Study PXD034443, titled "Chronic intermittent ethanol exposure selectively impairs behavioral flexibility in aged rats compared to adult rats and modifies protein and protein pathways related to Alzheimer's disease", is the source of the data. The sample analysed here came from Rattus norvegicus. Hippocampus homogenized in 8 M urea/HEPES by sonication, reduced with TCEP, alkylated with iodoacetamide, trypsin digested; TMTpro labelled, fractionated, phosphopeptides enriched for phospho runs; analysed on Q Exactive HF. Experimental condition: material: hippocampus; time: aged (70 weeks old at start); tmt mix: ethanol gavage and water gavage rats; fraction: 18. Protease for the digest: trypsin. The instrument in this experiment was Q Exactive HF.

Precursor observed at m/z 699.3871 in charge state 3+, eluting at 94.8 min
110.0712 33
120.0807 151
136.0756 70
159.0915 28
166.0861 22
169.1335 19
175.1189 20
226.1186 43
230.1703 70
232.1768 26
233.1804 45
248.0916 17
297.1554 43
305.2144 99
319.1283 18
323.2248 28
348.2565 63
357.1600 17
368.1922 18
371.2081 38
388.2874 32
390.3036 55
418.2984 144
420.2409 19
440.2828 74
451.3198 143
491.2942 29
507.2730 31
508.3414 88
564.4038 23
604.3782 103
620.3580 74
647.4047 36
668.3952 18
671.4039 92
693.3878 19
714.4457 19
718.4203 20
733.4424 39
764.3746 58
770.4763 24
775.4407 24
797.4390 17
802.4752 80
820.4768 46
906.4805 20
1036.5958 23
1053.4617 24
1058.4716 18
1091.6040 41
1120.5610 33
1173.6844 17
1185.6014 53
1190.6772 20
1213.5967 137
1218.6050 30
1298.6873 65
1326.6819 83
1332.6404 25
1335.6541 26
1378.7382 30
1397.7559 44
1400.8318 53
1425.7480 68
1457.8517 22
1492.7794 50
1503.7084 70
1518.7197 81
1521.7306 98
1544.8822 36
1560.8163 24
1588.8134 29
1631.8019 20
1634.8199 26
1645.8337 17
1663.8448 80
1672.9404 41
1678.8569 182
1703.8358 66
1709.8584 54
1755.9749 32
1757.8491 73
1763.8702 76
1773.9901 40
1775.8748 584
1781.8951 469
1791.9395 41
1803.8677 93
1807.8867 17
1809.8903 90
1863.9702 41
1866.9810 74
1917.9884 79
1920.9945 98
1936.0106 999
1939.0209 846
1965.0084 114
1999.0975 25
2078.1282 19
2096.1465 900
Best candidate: (tmtpro)-IWNGMVGELVYGK(tmtpro) and a sodium ion in place of a proton (+21.982 Da), position not fixed by the fragments - fairly confident, 90%
Measured neutral mass: 2095.139 Da
What each peak is:
* 451.3198 = y1
* 508.3414 = y2
* 671.4039 = y3
* 770.4763 = y4
* 1091.6040 = y7
* 1190.6772 = y8
* 1378.7382 = y10
* 1492.7794 = y11
* 1678.8569 = y12
* 418.2984 = b1
* 604.3782 = b2
* 718.4203 = b3
* 775.4407 = b4
* 906.4805 = b5
* 1213.5967 = b8
* 1326.6819 = b9
* 1425.7480 = b10
* 1588.8134 = b11
* 1645.8337 = b12
* 390.3036 = a1
* 1185.6014 = a8
* 1298.6873 = a9
* 1397.7559 = a10
* 1560.8163 = a11
* 693.3878 = precursor-H2O+++
* 2096.1465 = precursor
* 136.0756 = imm. Y
* 159.0915 = imm. W
* 305.2144 = tag ion